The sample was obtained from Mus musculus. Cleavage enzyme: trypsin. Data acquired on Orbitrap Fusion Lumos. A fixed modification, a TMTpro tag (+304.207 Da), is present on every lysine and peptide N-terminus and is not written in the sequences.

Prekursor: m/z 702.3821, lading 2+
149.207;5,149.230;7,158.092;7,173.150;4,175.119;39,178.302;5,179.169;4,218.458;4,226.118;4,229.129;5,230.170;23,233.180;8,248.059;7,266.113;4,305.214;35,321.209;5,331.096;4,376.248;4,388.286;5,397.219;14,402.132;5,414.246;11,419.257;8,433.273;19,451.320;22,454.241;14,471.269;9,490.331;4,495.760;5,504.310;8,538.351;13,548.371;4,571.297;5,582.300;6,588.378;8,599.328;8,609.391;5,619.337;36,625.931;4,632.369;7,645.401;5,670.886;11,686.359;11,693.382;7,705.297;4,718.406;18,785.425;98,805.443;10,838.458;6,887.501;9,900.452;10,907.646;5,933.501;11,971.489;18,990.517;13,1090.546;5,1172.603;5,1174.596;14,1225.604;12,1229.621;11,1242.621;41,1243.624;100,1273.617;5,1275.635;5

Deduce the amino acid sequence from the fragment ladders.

The precursor m/z of 702.3821 at charge 2+ translates to a neutral mass of 1402.750 Da.

We read the y series from the C-terminus, starting from water plus a proton (19.018):
y1 175.119: +156.101 = R
y? 414.246: +239.127 = unidentified residues
y? 471.269: +57.023 = G
y? 599.328: +128.059 = Q
y? 686.359: +87.031 = S
y? 785.425: +99.066 = V
y? 900.452: +115.027 = D
y? 971.489: +71.037 = A
Step from the last y ion to MH+: 432.27 = Q with the terminal +304.21

b series (read from the N-terminus; start 1.007, a proton):
b1 433.273: +432.266 = Q with the terminal +304.21
b2 504.310: +71.037 = A
b3 619.337: +115.027 = D
b4 718.406: +99.069 = V
b5 805.443: +87.037 = S
b6 933.501: +128.058 = Q
b7 990.517: +57.016 = G

Combined: QADVSQG{239.127}R. These steps give only the mass of each gap.

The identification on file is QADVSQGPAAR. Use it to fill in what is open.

PAA accounts for the 239.127 gap (calc. 239.127).
Peptide mass: 1402.749 Da (calculated).

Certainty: very strong, 99%
Ion assignments: 158.09 y1-NH3, 175.12 y1, 226.12 GPA internal, 229.13 y2-NH3, 305.21 whole tag, 397.22 y4-NH3, 414.25 y4, 433.27 b1, 454.24 y5-NH3, 471.27 y5, 504.31 b2, 582.30 y6-NH3, 599.33 y6, 619.34 b3, 686.36 y7, 693.38 prec-H2O²⁺, 718.41 b4, 785.43 y8, 805.44 b5, 900.45 y9, 933.50 b6, 971.49 y10, 990.52 b7